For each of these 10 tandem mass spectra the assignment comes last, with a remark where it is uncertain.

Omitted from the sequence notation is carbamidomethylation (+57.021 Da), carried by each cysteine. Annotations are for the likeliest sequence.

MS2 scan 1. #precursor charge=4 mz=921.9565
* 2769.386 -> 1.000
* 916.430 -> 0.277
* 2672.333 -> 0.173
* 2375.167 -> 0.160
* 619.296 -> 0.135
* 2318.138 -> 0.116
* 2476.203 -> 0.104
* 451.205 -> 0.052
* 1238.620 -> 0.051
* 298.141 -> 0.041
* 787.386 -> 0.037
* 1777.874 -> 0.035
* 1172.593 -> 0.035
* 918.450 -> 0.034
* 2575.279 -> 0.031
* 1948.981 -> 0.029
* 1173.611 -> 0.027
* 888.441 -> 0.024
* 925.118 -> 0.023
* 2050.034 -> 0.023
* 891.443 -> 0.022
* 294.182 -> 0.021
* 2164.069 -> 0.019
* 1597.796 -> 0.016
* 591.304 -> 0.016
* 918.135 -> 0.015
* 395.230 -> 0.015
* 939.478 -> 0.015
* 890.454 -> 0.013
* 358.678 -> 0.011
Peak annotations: 294.18 (int(PPV)), 298.14 (int(PAE)), 358.68 (b9²⁺), 395.23 (int(PPVT)), 451.21 (b6), 591.30 (a8), 619.30 (b8), 787.39 (b10), 891.44 (y26³⁺), 916.43 (b11), 939.48 (y17²⁺), 1172.59 (y11), 1238.62 (y24²⁺), 1948.98 (y18), 2050.03 (y19), 2164.07 (y20), 2318.14 (y22), 2375.17 (y23), 2476.20 (y24), 2575.28 (y25), 2672.33 (y26), 2769.39 (y27)
Possible identities:
1. HGAGGAPAPAEPPVTGPGNTAVATYRDPASGEETNLVR (prob. 90%)
Protein match: Nucleic acid/nucleotide deaminase of polymorphic system toxin (SRIMR7_10590, A0ABY3YZ05)

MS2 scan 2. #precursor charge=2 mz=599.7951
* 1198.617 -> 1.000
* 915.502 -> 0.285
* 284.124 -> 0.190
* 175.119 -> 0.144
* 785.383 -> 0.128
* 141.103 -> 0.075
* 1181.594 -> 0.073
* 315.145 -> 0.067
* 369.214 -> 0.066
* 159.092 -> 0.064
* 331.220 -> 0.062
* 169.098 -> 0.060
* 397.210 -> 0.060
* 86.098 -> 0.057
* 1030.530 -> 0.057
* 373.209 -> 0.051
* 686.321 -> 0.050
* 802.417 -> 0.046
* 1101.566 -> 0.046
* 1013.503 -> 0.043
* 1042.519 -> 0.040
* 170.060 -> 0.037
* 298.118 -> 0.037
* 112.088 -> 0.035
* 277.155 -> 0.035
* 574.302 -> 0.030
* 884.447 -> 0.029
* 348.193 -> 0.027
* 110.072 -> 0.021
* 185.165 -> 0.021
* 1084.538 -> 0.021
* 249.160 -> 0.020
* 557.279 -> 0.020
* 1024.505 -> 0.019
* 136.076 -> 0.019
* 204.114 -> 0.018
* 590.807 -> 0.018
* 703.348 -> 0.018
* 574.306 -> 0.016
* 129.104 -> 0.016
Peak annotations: 129.10 (y1-H2O), 159.09 (Imm-W), 298.12 (b2-NH3), 315.15 (b2), 785.38 (y7), 884.45 (y8)
Possible identities:
1. WQVPNDPTNK (prob. 60%)
2. anything else (prob. 40%)

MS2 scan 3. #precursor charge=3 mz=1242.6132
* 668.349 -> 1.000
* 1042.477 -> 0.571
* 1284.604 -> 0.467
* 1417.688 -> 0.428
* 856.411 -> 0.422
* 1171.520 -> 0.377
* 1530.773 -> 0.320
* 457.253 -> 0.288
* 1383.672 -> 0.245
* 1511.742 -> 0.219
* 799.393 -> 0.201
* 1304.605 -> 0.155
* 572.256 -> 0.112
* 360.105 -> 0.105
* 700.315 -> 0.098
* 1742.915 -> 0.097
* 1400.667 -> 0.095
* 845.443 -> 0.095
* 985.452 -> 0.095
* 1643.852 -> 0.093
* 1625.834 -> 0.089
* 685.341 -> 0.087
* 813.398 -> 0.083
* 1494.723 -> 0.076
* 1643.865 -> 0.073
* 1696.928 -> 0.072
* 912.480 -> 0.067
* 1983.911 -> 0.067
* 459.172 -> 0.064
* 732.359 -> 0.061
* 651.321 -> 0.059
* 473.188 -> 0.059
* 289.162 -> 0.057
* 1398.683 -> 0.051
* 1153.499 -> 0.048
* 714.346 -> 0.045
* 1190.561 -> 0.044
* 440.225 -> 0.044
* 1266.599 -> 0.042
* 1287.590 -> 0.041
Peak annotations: 289.16 (y2), 360.11 (int(DED)), 440.23 (y4-NH3), 457.25 (y4), 459.17 (int(VDED)), 473.19 (int(DEDL)), 651.32 (y6-NH3), 668.35 (y6), 714.35 (b7-H2O), 732.36 (b7), 799.39 (y7), 845.44 (b8), 856.41 (y8), 985.45 (y9), 1042.48 (y10), 1153.50 (y11-H2O), 1171.52 (y11), 1190.56 (b11), 1266.60 (y12-H2O), 1284.60 (y12), 1304.61 (b12), 1383.67 (y13), 1400.67 (b13-NH3), 1417.69 (b13), 1511.74 (y14), 1530.77 (b14), 1625.83 (b15-H2O), 1643.85 (b15), 1742.92 (b16), 1983.91 (y18)
Possible identities:
1. LGLGFDEITEDNLLLVDEDLQVLEGEGMPNPANR (prob. 99%)
Protein match: Decarboxylase NovR (novR1, A0ABY3YSG9)

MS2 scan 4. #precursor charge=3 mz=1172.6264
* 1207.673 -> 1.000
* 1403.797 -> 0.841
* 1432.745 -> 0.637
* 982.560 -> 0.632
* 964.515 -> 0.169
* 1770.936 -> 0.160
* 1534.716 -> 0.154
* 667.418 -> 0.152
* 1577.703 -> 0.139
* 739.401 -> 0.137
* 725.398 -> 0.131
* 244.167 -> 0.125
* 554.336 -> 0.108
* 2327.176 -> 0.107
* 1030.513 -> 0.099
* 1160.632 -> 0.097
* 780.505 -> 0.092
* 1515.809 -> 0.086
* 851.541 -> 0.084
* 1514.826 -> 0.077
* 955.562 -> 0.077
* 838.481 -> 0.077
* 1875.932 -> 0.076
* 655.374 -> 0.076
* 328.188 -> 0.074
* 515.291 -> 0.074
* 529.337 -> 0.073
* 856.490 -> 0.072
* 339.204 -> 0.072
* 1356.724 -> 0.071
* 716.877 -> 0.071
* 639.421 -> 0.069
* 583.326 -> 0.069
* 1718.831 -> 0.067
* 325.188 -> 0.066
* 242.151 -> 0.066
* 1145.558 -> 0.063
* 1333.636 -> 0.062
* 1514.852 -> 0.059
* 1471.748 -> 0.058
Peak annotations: 242.15 (int(LQ)), 244.17 (y2), 325.19 (int(QPV)), 339.20 (int(LQP)), 529.34 (y5), 554.34 (b7), 639.42 (a8), 667.42 (b8), 780.51 (b9), 851.54 (b10), 982.56 (y10), 1207.67 (y12), 1356.72 (b15), 1403.80 (y14), 1514.83 (y15-NH3)
Possible identities:
1. LALAGAGLLATTMDGIEDGTLQPVPQPGEGITLAPK (prob. 90%)
Protein match: Methionyl-tRNA formyltransferase (fmt, A0ABY3ZBV3)

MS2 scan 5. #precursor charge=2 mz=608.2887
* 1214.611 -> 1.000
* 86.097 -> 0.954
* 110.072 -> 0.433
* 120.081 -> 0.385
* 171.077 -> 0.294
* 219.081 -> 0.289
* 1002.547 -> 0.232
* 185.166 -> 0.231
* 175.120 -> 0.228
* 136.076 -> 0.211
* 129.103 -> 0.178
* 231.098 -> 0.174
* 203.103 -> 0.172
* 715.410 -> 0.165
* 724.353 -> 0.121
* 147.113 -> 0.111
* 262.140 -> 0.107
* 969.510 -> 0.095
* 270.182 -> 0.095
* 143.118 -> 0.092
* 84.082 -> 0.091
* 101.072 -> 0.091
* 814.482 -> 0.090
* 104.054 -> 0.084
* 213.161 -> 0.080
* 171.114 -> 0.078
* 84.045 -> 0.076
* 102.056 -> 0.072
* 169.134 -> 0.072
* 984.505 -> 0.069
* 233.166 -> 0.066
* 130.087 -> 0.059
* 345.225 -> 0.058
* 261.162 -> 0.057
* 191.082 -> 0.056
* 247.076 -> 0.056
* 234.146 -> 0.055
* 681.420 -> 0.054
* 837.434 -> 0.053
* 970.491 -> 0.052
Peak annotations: 84.08 (Imm-K-NH3), 86.10 (Imm-L/I), 104.05 (Imm-M), 120.08 (Imm-F), 129.10 (y1-H2O), 130.09 (y1-NH3), 136.08 (Imm-Y), 147.11 (y1), 219.08 (a2), 247.08 (b2), 262.14 (y2), 969.51 (y8)
Possible identities:
1. DMGYNFLIDK (prob. 90%)
Protein match: N-acetylmuramoyl-L-alanine amidase (SRIMR7_25030, A0ABY3Z628)

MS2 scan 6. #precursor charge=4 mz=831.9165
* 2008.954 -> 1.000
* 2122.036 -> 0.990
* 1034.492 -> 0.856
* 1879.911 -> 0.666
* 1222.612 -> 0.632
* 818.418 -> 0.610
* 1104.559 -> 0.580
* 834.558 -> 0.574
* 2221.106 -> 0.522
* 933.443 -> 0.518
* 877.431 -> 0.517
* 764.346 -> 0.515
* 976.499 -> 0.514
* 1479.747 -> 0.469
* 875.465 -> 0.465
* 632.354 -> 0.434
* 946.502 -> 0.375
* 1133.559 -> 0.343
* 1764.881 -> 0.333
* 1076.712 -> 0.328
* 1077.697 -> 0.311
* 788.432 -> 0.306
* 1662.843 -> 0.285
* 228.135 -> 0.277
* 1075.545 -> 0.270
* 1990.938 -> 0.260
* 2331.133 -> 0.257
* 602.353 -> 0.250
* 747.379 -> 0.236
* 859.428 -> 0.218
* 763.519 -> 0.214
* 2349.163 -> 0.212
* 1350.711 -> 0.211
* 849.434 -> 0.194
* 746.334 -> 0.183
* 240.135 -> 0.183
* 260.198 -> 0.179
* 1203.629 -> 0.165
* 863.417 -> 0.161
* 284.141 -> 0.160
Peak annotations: 228.14 (int(VQ)), 260.20 (y2), 602.35 (y5), 746.33 (b7-H2O), 764.35 (b7), 788.43 (y6), 818.42 (y14²⁺), 849.43 (a8), 859.43 (b8-H2O), 875.47 (y7), 877.43 (b8), 946.50 (y8), 976.50 (b9), 1075.55 (y9), 1104.56 (b10), 1203.63 (b11), 1222.61 (y10), 1350.71 (y11), 1479.75 (y12), 1662.84 (parent²⁺), 1764.88 (y15), 1879.91 (y16), 1990.94 (y17-H2O), 2008.95 (y17), 2122.04 (y18), 2221.11 (y19), 2349.16 (y20)
Possible identities:
1. LGISYDDIVQVLEDEGVEKFEASWNDLLK (prob. 99%)
Protein match: Transaldolase (tal2, A0ABY3ZE15)

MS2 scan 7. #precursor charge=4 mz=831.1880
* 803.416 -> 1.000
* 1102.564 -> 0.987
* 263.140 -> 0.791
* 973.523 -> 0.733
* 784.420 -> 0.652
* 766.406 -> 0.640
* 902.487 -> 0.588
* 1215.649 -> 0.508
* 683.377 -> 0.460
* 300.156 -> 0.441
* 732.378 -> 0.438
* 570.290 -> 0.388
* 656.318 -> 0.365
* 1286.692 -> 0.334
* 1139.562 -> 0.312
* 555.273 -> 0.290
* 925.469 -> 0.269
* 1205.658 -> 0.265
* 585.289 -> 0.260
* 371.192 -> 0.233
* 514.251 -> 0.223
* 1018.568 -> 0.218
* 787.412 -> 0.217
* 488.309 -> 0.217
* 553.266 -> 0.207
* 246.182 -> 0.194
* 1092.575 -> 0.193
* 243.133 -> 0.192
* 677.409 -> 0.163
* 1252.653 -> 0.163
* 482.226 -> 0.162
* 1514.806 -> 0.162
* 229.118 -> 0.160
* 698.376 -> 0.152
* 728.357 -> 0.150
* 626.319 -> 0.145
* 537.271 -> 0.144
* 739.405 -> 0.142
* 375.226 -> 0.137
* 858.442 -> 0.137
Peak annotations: 229.12 (int(LD)), 243.13 (int(IE)), 246.18 (y2), 300.16 (int(ALD)), 371.19 (int(AALD)), 375.23 (y3), 482.23 (b5-NH3), 488.31 (y4), 553.27 (b6-NH3), 570.29 (b6), 683.38 (b7), 732.38 (y6), 766.41 (b8-H2O), 784.42 (b8), 803.42 (y7), 902.49 (y8), 973.52 (y9), 1092.58 (b12-H2O), 1102.56 (y10), 1205.66 (b13-H2O), 1215.65 (y11), 1286.69 (y12), 1514.81 (y14)
Possible identities:
1. QAALDAITPAGTLDALADVDLAIEAVAEDLEVK (prob. 90%)
Protein match: 3-hydroxybutyryl-CoA dehydrogenase (mmgB1, A0ABY3YV66)

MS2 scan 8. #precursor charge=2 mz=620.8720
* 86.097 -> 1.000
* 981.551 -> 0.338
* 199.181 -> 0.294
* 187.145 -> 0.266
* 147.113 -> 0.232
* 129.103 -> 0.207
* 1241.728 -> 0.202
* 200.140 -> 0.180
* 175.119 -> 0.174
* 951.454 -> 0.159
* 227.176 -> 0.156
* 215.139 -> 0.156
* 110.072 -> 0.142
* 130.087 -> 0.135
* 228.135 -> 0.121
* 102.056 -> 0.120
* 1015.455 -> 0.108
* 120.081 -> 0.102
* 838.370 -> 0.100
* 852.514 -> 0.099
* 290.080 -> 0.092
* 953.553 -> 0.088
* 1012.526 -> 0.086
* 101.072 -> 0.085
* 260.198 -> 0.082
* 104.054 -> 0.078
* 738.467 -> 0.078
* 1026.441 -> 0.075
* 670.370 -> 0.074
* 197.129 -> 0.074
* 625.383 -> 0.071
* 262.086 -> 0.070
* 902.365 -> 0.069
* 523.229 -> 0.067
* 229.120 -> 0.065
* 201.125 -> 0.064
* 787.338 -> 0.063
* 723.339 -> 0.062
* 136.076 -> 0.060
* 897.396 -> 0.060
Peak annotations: 86.10 (Imm-L/I), 101.07 (Imm-Q), 102.06 (Imm-E), 129.10 (y1-H2O), 130.09 (y1-NH3), 147.11 (y1), 260.20 (y2), 625.38 (b5), 738.47 (b6), 852.51 (b7), 953.55 (y8-H2O), 981.55 (b8)
Possible identities:
1. RLNQLLNEIK (prob. 99%)
Protein match: ESAT-6-like protein (SRIMR7_10670, A0ABY3YXV3)

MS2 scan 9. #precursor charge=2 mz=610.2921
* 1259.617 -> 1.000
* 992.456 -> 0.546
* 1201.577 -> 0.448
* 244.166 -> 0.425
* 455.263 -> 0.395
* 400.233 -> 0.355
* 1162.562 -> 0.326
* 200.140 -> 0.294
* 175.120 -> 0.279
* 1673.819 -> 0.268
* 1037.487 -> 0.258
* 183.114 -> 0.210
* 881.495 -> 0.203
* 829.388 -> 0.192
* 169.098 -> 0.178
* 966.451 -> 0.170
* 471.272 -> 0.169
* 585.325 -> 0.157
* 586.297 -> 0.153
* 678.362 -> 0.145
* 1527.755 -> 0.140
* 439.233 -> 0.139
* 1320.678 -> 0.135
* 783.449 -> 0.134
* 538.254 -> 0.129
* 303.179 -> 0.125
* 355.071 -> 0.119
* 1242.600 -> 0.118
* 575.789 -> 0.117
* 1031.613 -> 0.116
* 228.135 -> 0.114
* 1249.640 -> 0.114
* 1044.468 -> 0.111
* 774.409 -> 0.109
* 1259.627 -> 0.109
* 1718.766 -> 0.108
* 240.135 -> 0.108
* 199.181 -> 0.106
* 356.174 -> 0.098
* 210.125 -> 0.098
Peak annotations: 200.14 (a2), 210.13 (b2-H2O), 228.14 (b2), 244.17 (y2), 455.26 (y4), 829.39 (y7), 992.46 (y8)
Possible identities:
1. QVYDQMPNPK (prob. 99%)
Protein match: NADH-quinone oxidoreductase subunit B (nqo2, A0ABY3Z5H9)

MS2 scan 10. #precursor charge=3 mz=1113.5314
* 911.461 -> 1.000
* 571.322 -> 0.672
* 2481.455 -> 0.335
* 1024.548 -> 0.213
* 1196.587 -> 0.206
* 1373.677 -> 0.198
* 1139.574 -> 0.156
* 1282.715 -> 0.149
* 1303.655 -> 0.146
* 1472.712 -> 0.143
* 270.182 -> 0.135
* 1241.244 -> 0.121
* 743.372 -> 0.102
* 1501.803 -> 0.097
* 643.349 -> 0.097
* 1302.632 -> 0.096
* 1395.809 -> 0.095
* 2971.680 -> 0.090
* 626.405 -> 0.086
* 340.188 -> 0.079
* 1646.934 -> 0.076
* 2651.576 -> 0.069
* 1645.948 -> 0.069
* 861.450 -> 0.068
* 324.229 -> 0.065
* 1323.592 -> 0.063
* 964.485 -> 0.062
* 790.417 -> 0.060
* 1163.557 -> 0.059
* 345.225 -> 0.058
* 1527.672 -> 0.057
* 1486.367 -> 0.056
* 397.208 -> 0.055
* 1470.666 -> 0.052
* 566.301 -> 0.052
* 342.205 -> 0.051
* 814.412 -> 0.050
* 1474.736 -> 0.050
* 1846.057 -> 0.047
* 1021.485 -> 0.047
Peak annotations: 340.19 (int(PLE)), 342.21 (int(LEV)), 345.23 (y3), 397.21 (int(GPLE)), 571.32 (y5), 643.35 (b6), 743.37 (y7), 790.42 (b7), 814.41 (y8), 861.45 (b8), 911.46 (y9), 1021.49 (b9), 1024.55 (y10), 1139.57 (y11), 1163.56 (b11), 1302.63 (y12), 1323.59 (b12), 1373.68 (y13), 1470.67 (b13), 1527.67 (b14)
Possible identities:
1. FDLGPIFACAACFGPLEVAYDLPAGDPEGLR (prob. 99%)
Protein match: Threonine synthase (thrC3, A0ABY3Z0Q9)

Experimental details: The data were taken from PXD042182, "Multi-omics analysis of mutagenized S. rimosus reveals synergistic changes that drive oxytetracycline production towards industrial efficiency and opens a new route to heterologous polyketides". The sample comes from Streptomyces rimosus subsp. rimosus. Glass-bead lysis in ammonium bicarbonate, trifluoroethanol, DTT/iodoacetamide, trypsin digestion, SepPak cleanup; nanoLC C18 67 min gradient on Q Exactive Plus, data-dependent top 10 HCD; MaxQuant label-free quantification. Digestion of the proteins employed trypsin. Processing: isotope clusters collapsed and converted to charge 1; other peaks left as measured.